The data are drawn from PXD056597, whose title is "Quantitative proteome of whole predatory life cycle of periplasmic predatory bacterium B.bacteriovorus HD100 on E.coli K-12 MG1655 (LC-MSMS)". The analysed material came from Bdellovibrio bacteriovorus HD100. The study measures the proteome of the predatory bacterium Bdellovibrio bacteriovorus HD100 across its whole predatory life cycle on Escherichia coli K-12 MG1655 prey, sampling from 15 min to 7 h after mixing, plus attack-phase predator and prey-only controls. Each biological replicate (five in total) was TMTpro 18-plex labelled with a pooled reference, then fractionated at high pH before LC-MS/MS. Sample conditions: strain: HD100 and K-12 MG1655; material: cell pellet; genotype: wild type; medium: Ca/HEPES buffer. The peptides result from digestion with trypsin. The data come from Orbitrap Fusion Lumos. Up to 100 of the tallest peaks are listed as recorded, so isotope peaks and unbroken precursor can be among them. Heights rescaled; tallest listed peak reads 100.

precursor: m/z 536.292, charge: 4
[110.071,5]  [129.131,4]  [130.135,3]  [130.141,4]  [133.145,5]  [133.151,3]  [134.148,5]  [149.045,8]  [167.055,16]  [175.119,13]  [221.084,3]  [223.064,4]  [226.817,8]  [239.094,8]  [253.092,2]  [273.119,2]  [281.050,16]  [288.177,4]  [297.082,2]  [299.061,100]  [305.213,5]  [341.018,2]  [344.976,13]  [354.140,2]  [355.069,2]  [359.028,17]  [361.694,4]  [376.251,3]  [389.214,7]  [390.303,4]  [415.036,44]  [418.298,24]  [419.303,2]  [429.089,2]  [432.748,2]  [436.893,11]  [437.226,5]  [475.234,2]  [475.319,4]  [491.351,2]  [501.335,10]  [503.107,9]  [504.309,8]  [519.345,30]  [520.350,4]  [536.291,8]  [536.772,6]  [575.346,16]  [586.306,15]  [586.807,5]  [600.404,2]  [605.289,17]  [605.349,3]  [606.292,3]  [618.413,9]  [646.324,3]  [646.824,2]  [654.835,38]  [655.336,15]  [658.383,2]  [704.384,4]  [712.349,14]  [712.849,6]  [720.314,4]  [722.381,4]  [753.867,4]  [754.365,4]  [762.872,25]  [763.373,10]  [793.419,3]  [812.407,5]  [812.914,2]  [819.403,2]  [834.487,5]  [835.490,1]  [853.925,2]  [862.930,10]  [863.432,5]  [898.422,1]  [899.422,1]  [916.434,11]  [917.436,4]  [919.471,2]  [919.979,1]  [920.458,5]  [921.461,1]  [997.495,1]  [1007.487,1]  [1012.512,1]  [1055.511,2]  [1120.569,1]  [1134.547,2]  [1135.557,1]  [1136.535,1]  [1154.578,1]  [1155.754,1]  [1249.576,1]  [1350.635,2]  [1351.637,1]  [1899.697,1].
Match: (+304.21)-LTVTDHVRPVDSEVDR
Estimated probability: 99%
Theoretical neutral mass: 2141.1401 Da
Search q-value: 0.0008
Species: Bdellovibrio bacteriovorus
Neutral mass: 2141.139 Da
Residues whose order the peaks leave open: V7-R8, P9-V10, S12-E13, V14-D15
Peak assignments:
- H immonium, 110.071
- tag reporter, 129.131
- tag reporter, 130.135
- tag reporter, 130.141
- tag reporter, 133.145
- tag reporter, 133.151
- tag reporter, 134.148
- y1, 175.119
- int DH, 253.092
- y2-NH3, 273.119
- whole tag, 305.213
- int TDH, 354.140
- y3, 389.214
- a1, 390.303
- b1, 418.298
- b1 M+1, 419.303
- y11 3+, 436.893
- y11 3+ M+1, 437.226
- y12 3+, 475.234
- a2, 491.351
- b2-H2O, 501.335
- b2, 519.345
- b2 M+1, 520.350
- prec 4+, 536.291
- y10 2+, 586.306
- y10 2+ M+1, 586.807
- b3-H2O, 600.404
- y5, 605.289
- b8-NH3 2+, 605.349
- y5 M+1, 606.292
- b3, 618.413
- y11-NH3 2+, 646.324
- y11-NH3 2+ M+1, 646.824
- y11 2+, 654.835
- y11 2+ M+1, 655.336
- y12 2+, 712.349
- y12 2+ M+1, 712.849
- y6, 720.314
- y13-H2O 2+, 753.867
- y13-H2O 2+ M+1, 754.365
- y13 2+, 762.872
- y13 2+ M+1, 763.373
- y14 2+, 812.407
- y14 2+ M+1, 812.914
- b5, 834.487
- b5 M+1, 835.490
- y15-H2O 2+, 853.925
- y15 2+, 862.930
- y15 2+ M+1, 863.432
- y8-H2O, 898.422
- y8-H2O M+1, 899.422
- y8, 916.434
- y8 M+1, 917.436
- y9-NH3, 1055.511
- y10-NH3, 1154.578